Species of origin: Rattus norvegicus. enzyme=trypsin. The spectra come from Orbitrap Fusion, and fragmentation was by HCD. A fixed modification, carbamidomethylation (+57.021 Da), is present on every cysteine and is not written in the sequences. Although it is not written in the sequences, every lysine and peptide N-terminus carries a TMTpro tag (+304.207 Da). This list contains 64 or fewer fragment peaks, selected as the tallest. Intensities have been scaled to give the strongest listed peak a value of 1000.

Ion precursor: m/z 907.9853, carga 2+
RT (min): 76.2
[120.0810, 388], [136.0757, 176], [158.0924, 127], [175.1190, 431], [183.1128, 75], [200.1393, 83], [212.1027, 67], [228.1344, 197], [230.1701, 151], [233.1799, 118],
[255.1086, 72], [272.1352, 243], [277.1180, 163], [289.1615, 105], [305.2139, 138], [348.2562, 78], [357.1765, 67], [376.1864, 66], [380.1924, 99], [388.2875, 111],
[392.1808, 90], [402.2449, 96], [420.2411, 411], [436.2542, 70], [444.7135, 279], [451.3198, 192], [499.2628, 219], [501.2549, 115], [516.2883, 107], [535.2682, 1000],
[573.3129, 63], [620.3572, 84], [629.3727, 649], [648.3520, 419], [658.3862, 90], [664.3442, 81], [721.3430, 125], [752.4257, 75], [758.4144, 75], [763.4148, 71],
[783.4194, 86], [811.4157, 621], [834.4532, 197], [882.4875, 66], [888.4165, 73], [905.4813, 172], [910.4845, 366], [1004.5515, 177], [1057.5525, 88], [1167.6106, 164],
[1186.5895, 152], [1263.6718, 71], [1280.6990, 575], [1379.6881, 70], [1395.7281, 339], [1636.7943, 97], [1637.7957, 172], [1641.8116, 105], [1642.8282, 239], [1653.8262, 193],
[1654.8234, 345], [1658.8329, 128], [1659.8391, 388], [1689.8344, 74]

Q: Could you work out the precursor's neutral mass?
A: Multiplying (m/z − 1.00728) by 2 gives a neutral mass of 1813.956 Da.

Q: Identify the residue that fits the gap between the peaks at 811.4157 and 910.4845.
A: gap=99.0688; residue=valine (V); residue mass=99.0684

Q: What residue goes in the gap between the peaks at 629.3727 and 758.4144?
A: The spacing of 129.0417 matches glutamate (E), whose residue mass is 129.0426.

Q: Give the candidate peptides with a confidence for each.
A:
#1 DDIYVFEININR (confidence 0.99)

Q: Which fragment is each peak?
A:
| m/z | ion |
|---|---|
| 120.0810 | imm(F) |
| 136.0757 | imm(Y) |
| 158.0924 | y_1-NH3 |
| 175.1190 | y_1 |
| 200.1393 | int IN-CO |
| 228.1344 | int IN |
| 272.1352 | y_2-NH3 |
| 277.1180 | int FE |
| 289.1615 | y_2 |
| 305.2139 | cleaved tag |
| 357.1765 | int EIN |
| 376.1864 | int VFE |
| 392.1808 | int DIY |
| 402.2449 | y_3 |
| 420.2411 | b_1 |
| 499.2628 | y_4-NH3 |
| 516.2883 | y_4 |
| 535.2682 | b_2 |
| 620.3572 | a_3 |
| 629.3727 | y_5 |
| 648.3520 | b_3 |
| 758.4144 | y_6 |
| 783.4194 | a_4 |
| 811.4157 | b_4 |
| 882.4875 | a_5 |
| 905.4813 | y_7 |
| 910.4845 | b_5 |
| 1004.5515 | y_8 |
| 1057.5525 | b_6 |
| 1167.6106 | y_9 |
| 1186.5895 | b_7 |
| 1263.6718 | y_10-NH3 |
| 1280.6990 | y_10 |
| 1395.7281 | y_11 |

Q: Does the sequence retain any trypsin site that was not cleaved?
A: No missed cleavages.

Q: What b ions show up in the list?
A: b1, b2, b3, b4, b5, b6 and b7.